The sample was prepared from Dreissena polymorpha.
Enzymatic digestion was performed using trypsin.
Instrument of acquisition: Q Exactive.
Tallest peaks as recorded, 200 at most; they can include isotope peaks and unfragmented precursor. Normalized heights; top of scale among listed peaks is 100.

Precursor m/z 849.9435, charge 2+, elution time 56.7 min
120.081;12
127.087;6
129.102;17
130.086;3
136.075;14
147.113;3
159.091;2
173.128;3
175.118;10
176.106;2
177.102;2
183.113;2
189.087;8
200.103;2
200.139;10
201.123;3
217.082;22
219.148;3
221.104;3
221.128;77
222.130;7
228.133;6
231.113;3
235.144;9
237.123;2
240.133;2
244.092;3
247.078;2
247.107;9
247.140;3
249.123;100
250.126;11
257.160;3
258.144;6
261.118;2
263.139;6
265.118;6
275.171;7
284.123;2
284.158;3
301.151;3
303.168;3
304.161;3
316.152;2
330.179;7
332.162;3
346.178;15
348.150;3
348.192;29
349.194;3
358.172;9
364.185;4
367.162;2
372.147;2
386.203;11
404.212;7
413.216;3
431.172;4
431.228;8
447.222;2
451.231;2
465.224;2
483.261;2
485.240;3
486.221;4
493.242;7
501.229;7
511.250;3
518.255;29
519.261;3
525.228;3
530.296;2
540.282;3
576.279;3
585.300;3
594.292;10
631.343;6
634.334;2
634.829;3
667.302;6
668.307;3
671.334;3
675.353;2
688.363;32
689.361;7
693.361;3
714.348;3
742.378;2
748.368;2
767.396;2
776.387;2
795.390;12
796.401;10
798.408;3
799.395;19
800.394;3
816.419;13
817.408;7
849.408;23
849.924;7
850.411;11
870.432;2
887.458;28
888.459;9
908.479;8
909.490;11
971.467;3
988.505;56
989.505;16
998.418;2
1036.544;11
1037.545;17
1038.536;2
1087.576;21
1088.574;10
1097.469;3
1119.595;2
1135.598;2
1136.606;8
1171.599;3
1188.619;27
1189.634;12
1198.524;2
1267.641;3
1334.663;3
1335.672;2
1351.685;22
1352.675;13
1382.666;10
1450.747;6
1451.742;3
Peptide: TFVYTVTAQGINEQK
How sure: good
PTMs: none
Formula: C76H119N19O25
Precursor error: +5.9 ppm
Intensity explained: 70%
Protein match: Peptidase metallopeptidase domain-containing protein (DPMN_064345, A0A9D4CDF6)
Location: 340-354
Ion assignments: 147.11 is y1; 275.17 is y2; 404.21 is y3; 518.26 is y4; 631.34 is y5; 688.36 is y6; 816.42 is y7; 887.46 is y8; 988.51 is y9; 1087.58 is y10; 1188.62 is y11; 1351.69 is y12; 1450.75 is y13; 249.12 is b2; 348.19 is b3; 511.25 is b4; 129.10 is y1-H2O; 130.09 is y1-NH3; 257.16 is y2-H2O; 258.14 is y2-NH3; 386.20 is y3-H2O; 501.23 is y4-NH3; 671.33 is y6-NH3; 798.41 is y7-H2O; 799.40 is y7-NH3; 870.43 is y8-NH3; 1171.60 is y11-NH3; 1334.66 is y12-NH3; 231.11 is b2-H2O; 330.18 is b3-H2O; 493.24 is b4-H2O; 594.29 is b5-H2O; 693.36 is b6-H2O; 221.13 is a2; 483.26 is a4; 173.13 is int(TV-CO); 183.11 is int(TV-H2O); 200.10 is int(AQ); 200.14 is int(IN-CO); 201.12 is int(TV); 228.13 is int(IN); 235.14 is int(VY-CO); 237.12 is int(YT-CO); 244.09 is int(NE); 247.11 is int(YT-H2O); 263.14 is int(VY); 265.12 is int(YT); 301.15 is int(TAQ); 346.18 is int(VYT-H2O); 358.17 is int(TAQG); 364.19 is int(VYT); 413.22 is int(QGIN); 120.08 is imm F; 136.08 is imm Y; 222.13 is a2 M+1; 250.13 is b2 M+1; 349.19 is b3 M+1; 519.26 is y4 M+1; 689.36 is y6 M+1; 800.39 is y7-NH3 M+1; 888.46 is y8 M+1; 989.51 is y9 M+1; 1088.57 is y10 M+1; 1335.67 is y12-NH3 M+1; 1451.74 is y13 M+1